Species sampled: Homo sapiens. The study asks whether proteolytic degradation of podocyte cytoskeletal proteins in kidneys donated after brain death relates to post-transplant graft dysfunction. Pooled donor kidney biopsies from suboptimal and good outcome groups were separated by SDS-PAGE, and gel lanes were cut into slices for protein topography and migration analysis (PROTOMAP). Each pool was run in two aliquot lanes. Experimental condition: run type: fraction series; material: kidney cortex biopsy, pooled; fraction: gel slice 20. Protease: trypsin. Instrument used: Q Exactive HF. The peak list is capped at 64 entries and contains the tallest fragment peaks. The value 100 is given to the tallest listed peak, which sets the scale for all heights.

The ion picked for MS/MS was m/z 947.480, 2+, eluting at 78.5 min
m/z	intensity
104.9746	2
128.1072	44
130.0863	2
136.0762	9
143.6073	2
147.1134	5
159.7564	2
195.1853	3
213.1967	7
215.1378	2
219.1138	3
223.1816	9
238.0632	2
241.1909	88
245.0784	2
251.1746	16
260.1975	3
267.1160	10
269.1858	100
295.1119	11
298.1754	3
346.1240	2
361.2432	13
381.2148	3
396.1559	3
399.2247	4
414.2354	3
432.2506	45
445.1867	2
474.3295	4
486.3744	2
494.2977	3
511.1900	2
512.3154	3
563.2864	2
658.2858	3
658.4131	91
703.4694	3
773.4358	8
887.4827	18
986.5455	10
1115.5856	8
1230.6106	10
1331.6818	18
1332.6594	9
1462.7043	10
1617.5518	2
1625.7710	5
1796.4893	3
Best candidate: (ac)-ILYMTDEVNDPSLTIK (prob. 0.85)
Mods: acetylation on the N-terminus
Chemical formula: C84H136N18O29S
Calculated monoisotopic mass: 1892.9441 Da
Measured neutral mass: 1892.945 Da
Stretches of unproven order: I1-L2, P11-S12
Peak assignments: [(128.1072, "a1"), (130.0863, "y1-NH3"), (136.0762, "imm(Y)"), (147.1134, "y1"), (215.1378, "LT internal"), (241.1909, "a2"), (245.0784, "DE internal"), (251.1746, "b2-H2O"), (260.1975, "y2"), (267.1160, "YM-CO internal"), (269.1858, "b2"), (295.1119, "YM internal"), (298.1754, "PSL internal"), (346.1240, "TDE internal"), (361.2432, "y3"), (396.1559, "YMT internal"), (399.2247, "PSLT internal"), (414.2354, "b3-H2O"), (432.2506, "b3"), (474.3295, "y4"), (563.2864, "b4"), (658.4131, "y6"), (773.4358, "y7"), (887.4827, "y8"), (986.5455, "y9"), (1115.5856, "y10"), (1230.6106, "y11"), (1331.6818, "y12"), (1462.7043, "y13"), (1625.7710, "y14")]